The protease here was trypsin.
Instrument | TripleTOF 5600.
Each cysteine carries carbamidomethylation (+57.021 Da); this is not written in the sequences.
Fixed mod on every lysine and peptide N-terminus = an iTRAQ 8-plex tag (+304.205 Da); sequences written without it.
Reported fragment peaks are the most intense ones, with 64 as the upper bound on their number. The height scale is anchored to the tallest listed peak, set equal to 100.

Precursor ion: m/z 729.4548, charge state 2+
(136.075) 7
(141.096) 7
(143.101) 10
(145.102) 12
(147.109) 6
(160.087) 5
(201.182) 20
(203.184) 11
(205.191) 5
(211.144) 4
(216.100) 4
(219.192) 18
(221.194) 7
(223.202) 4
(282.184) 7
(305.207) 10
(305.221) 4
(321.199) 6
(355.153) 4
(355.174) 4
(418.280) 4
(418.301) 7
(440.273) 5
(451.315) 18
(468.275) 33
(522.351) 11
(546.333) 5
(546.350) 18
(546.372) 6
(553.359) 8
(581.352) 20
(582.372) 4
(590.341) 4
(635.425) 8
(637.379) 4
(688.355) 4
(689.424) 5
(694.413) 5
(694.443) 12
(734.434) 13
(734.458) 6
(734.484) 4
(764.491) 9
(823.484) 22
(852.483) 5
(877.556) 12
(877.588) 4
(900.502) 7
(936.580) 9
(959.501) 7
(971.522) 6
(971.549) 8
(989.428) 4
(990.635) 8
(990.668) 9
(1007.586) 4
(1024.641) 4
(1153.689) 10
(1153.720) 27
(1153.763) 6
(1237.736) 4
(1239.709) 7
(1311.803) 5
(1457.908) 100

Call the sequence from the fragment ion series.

Precursor: m/z 729.4548; charge: 2+; neutral mass: 1456.895 Da.

We read the y series from the C-terminus, starting from water plus a proton (19.018):
y1 451.315: +432.297 = K(+304.21)
y2 522.351: +71.036 = A
y3 635.425: +113.074 = L/I
y5 877.556: +242.131 = a mass that would fit E + L/I
y6 990.635: +113.079 = L/I
Last y ion to MH+: 467.27 = Y with the terminal +304.21

Start at 1.007 (a proton) and follow the b series from the N-terminus:
b1 468.275: +467.268 = Y with the terminal +304.21
b2 581.352: +113.077 = L/I
b3 694.443: +113.091 = L/I
b4 823.484: +129.041 = E
b5 936.580: +113.096 = L/I
Gap from the last b ion to MH+ - H2O: 503.31 = residues not identified by this step

With a calculated mass of 1456.911 Da, YLIEIAK is the matched peptide. The ladders do not distinguish L from I.

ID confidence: confident, 99%
Identified fragments:
136.075	imm Y
440.273	a1
451.315	y1
468.275	b1
522.351	y2
553.359	a2
581.352	b2
635.425	y3
694.443	b3
764.491	y4
823.484	b4
877.556	y5
936.580	b5
990.635	y6
1007.586	b6
1457.908	precursor